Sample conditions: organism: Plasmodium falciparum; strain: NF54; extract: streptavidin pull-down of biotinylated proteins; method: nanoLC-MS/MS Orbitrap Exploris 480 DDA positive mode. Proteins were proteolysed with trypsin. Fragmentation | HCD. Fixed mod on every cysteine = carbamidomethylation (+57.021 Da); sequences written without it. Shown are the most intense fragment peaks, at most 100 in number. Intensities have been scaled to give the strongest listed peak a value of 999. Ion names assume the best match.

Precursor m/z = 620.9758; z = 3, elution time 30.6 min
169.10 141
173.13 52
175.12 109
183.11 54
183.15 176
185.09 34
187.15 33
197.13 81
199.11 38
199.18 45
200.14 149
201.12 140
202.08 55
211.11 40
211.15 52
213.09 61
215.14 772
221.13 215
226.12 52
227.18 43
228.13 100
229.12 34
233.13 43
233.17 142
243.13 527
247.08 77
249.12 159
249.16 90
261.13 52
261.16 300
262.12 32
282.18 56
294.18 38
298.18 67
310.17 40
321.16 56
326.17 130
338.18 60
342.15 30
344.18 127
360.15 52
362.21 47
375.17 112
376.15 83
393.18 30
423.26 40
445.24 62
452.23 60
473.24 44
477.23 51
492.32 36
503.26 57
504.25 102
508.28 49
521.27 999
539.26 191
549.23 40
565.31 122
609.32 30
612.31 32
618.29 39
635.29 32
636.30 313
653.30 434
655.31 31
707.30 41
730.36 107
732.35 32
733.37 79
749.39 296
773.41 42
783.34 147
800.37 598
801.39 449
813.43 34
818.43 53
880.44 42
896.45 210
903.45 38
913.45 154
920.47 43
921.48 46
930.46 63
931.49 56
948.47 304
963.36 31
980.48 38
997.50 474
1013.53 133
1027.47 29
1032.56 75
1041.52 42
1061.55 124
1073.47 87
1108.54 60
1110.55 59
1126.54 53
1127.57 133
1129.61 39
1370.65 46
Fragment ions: 175.12 = y1 | 261.13 = y4-H2O 2+ | 321.16 = y2-NH3 | 338.18 = y2 | 452.23 = y3 | 539.26 = y4 | 635.29 = y5-H2O | 653.30 = y5 | 730.36 = b6 | 773.41 = a7 | 783.34 = y6-NH3 | 800.37 = y6 | 801.39 = b7 | 913.45 = y7 | 920.47 = a8 | 921.48 = a8 isotope | 930.46 = b8-H2O | 948.47 = b8 | 1061.55 = b9
Peptide: KLTEEEAFLFNSNYR [99%]
Elemental formula: C84H125N21O27
Theoretical neutral mass: 1859.9054 Da
Intensity explained: 26%
Cleavages seen: 9 of 14
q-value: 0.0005
Probably mixed in: LETFLDPYNK [z=2] - 243.13 = b2 | 261.16 = y2 | 344.18 = b3 | 521.27 = y4 | 636.30 = y5 | 749.39 = y6 | 896.45 = y7 | 997.50 = y8 | 1126.54 = y9